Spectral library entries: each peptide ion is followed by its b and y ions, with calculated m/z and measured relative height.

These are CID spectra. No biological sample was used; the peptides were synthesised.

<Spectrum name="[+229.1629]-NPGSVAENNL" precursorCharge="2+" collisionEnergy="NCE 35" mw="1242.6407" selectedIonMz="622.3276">
<mz>246.1448 344.2131 360.1878 489.2303 498.2874 560.2675 585.3194 659.3359 684.3878 746.3679 755.4249 884.4675 900.4421 998.5104</mz>
<height>65 825 109 130 109 478 174 87 999 43 565 500 500 174</height>
<assignment>"y2+" "b1+" "y3+" "y4+" "b3+" "y5+" "b4+" "y6+" "b5+" "y7+" "b6+" "b7+" "y9+" "b8+"</assignment>
</Spectrum>

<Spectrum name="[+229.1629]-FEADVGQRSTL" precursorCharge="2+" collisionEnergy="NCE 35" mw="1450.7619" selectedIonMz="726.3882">
<mz>377.2386 476.2827 506.2812 566.8011 577.3184 604.3413 610.3171 660.8409 661.3628 692.3453 760.4312 791.4137 848.4351 875.4581 946.4952 976.4937 1075.5378</mz>
<height>60 20 140 120 50 20 50 70 110 999 919 110 40 40 130 60 80</height>
<assignment>"b1+" "y4+" "b2+" "b8++" "b3+" "y5+" "b9++" "b10++" "y6+" "b4+" "y7+" "b5+" "b6+" "y8+" "y9+" "b7+" "y10+"</assignment>
</Spectrum>

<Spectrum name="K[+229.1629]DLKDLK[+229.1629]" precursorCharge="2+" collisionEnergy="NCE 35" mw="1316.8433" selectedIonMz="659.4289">
<mz>376.2757 415.2527 471.7947 473.2921 480.8000 489.3598 586.3762 604.3867 714.4711 829.4981 845.5658 942.5822 960.5927</mz>
<height>390 20 999 50 10 310 50 40 30 20 20 60 40</height>
<assignment>"y1+" "b5++" "b6++" "b2+" "y6++" "y2+" "b3+" "y3+" "b4+" "b5+" "y5+" "b6+" "y6+"</assignment>
</Spectrum>

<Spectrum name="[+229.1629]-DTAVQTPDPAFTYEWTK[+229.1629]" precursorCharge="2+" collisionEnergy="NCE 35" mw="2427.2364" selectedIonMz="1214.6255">
<mz>345.1971 376.2757 446.2448 477.3234 517.2819 616.3503 663.4027 743.8744 744.4089 792.4453 842.9246 845.4566 942.5094 955.5087 956.4882 1042.5305 1056.5563 1057.5364 1203.6248 1225.6262 1371.7146 1372.6946 1473.7423 1486.7416 1583.7943 1636.8057 1684.8420 1765.8483 1812.9006 1911.9690 1951.9275 1983.0061</mz>
<height>20 80 50 50 190 280 100 20 300 80 10 350 10 60 30 20 160 699 70 20 999 559 20 20 460 10 160 50 50 50 20 20</height>
<assignment>"b1+" "y1+" "b2+" "y2+" "b3+" "b4+" "y3+" "y10++" "b5+" "y4+" "y12++" "b6+" "b7+" "y5+" "y14++" "y16++" "y6+" "b8+" "y7+" "b10+" "y9+" "b11+" "b12+" "y10+" "y11+" "b13+" "y12+" "b14+" "y13+" "y14+" "b15+" "y15+"</assignment>
</Spectrum>

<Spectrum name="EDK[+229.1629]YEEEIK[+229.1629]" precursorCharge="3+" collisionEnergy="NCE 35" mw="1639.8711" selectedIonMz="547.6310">
<mz>245.0768 301.6710 374.2261 376.2757 383.2027 438.7474 447.7239 489.3598 512.2452 520.2791 576.7665 602.3347 618.4024 633.3086 698.9080 747.4450 756.4215 765.3980 876.4876 894.4406 1023.4832 1039.5509</mz>
<height>20 20 250 999 80 60 180 779 480 160 260 200 450 320 160 400 30 90 170 70 10 10</height>
<assignment>"b2+" "b3++" "y4++" "y1+" "b4++" "y5++" "b5++" "y2+" "b6++" "y6++" "b7++" "b3+" "y3+" "b8++" "y7++" "y4+" "y8++" "b4+" "y5+" "b5+" "b6+" "y6+"</assignment>
</Spectrum>

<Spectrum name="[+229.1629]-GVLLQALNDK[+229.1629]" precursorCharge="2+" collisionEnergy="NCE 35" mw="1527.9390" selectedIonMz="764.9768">
<mz>287.1917 376.2757 386.2601 459.2663 491.3027 499.3441 515.8083 572.3504 605.3456 612.4282 621.8846 718.4297 740.4868 789.4668 811.5239 917.5254 924.6080 1030.6094 1038.6509 1143.6935 1153.6779 1242.7620</mz>
<height>150 999 400 10 150 589 20 40 410 589 40 450 669 559 470 350 320 410 140 310 939 50</height>
<assignment>"b1+" "y1+" "b2+" "y6++" "y2+" "b3+" "y7++" "y8++" "y3+" "b4+" "y9++" "y4+" "b5+" "y5+" "b6+" "y6+" "b7+" "y7+" "b8+" "y8+" "b9+" "y9+"</assignment>
</Spectrum>

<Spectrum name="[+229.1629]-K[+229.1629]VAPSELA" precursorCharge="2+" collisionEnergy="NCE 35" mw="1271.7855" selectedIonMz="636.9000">
<mz>427.7968 471.3128 516.2664 535.8342 587.4281 592.3762 686.4965 757.5336 941.6184 1070.6610</mz>
<height>20 80 80 999 80 659 60 200 10 50</height>
<assignment>"b4++" "b5++" "y5+" "b6++" "b1+" "b7++" "b2+" "b3+" "b5+" "b6+"</assignment>
</Spectrum>

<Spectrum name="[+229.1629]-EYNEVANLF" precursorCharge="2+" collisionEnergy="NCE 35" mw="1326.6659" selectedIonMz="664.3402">
<mz>279.1703 393.2133 464.2504 563.3188 636.3190 765.3616 864.4301 935.4672 1049.5101</mz>
<height>222 222 222 111 999 222 777 555 777</height>
<assignment>"y2+" "y3+" "y4+" "y5+" "b3+" "b4+" "b5+" "b6+" "b7+"</assignment>
</Spectrum>